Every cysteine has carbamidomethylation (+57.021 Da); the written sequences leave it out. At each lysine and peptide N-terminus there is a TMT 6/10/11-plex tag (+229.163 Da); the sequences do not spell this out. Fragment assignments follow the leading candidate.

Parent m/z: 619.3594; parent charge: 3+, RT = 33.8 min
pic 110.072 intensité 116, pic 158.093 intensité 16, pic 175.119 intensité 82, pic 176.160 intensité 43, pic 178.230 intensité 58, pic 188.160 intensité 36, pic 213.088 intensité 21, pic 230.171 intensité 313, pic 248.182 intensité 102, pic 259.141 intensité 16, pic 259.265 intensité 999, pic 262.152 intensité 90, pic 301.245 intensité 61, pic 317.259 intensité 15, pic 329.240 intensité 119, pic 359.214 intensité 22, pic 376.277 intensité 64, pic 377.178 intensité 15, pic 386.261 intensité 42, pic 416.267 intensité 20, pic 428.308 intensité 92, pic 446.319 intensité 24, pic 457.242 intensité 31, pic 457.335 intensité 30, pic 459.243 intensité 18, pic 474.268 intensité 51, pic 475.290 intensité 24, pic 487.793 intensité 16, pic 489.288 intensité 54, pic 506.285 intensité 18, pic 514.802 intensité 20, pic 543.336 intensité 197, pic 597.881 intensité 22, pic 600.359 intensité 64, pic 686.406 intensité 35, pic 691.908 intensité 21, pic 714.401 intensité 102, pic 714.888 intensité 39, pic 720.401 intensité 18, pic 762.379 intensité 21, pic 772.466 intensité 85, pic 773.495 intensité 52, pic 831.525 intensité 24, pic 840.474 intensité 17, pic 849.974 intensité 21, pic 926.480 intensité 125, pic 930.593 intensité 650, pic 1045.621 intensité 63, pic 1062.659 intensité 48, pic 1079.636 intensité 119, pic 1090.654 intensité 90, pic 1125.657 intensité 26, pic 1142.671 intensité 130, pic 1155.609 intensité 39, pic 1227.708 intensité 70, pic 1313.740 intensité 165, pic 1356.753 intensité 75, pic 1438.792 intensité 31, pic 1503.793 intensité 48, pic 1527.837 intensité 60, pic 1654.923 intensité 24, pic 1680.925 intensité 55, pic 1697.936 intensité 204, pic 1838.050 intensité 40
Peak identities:
| m/z | ion |
|---|---|
| 175.119 | y1 +R |
| 474.268 | y4 +PTT |
| 831.525 | y5 +K |
| 416.267 | y5++ |
| 930.593 | y6 +V |
| 1045.621 | y7 +N(deam) |
| 1142.671 | y8 +P |
| 1313.740 | y10 +GN |
| 714.888 | y11++ +N(deam) |
| 1527.837 | y12 +V |
| 329.240 | b1 +V |
| 428.308 | b2 +V |
| 543.336 | b3 +N(deam) |
| 600.359 | b4 +G |
| 714.401 | b5 +N |
| 926.480 | b7 +PN(deam) |
| 691.908 | b9++ +VK |
| 158.093 | y1-NH3 |
| 259.141 | y2-NH3 |
| 457.242 | y4-NH3 |
| 514.802 | y7-NH3++ |
| 1125.657 | y8-NH3 |
| 301.245 | a1 |
| 686.406 | a5 |
| 213.088 | int(PN(deam)) |
| 457.335 | int(VK) |
| 230.171 | tag ion |
Candidate: VVN(deam)GNPN(deam)VKPTTR
How sure: near certain, 99%
Mods: deamidation on N3 and deamidation on N7
Error: -0.3 ppm
Bond coverage: 10 of 12
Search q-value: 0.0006
Source protein: Catabolite control protein A (ccpA, P25144)
Location: 23-35
Organism: Bacillus subtilis
Precursor neutral mass: 1855.056 Da

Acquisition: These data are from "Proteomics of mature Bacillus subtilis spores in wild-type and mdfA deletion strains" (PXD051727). The sample was obtained from Bacillus subtilis PY79. The sample: strain: PY79; material: mature spores; extract: high pH reversed-phase peptide fraction; fraction: 4. The sample was digested using trypsin. Mass spectrometer used: Orbitrap Fusion.